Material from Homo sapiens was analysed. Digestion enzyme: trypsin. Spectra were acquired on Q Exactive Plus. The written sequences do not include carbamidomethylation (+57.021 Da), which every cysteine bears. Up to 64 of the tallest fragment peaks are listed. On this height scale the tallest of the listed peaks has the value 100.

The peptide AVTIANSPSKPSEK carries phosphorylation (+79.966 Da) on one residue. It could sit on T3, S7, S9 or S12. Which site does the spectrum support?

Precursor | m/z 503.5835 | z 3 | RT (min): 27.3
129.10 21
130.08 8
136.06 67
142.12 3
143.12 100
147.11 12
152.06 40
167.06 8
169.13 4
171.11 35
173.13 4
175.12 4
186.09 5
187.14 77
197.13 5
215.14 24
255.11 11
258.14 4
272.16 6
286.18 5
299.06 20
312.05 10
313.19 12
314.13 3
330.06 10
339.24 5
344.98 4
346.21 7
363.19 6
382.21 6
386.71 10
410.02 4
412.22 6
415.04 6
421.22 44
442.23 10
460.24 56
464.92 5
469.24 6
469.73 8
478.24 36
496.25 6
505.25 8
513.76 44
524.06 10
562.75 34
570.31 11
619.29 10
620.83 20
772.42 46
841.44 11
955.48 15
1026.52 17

A fit to y7^2 at 386.71 and y7 at 772.42 is obtained with S7 and not with S9. Compatible with b3 at 272.16, y10^2 at 562.75 and y11^2 at 619.29: S7. Not compatible: T3. Checked against y7^2 at 386.71, y4 at 460.24 and y7 at 772.42: S7 fits, no fit for S12. The answer is S7, corresponding to AVTIANS[Phospho]PSKPSEK.

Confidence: 0.99
Labelled peaks: y1-18 129.10, y1-17 130.08, a2 143.12, y1 147.11, b2 171.11, int. AN 186.09, int. TI-28 187.14, int. TI-18 197.13, int. TI 215.14, y2-18 258.14, b3 272.16, int. TIA 286.18, int. PSK 313.19, int. PSE 314.13, y3 363.19, y7^2 386.71, y8-98^2 421.22, y4-18 442.23, y4 460.24, y9-98^2 478.24, y10-98^2 513.76, y10^2 562.75, y11-98^2 570.31, y11^2 619.29, y12-98^2 620.83, y7 772.42, y8-98 841.44, y9-98 955.48, y10-98 1026.52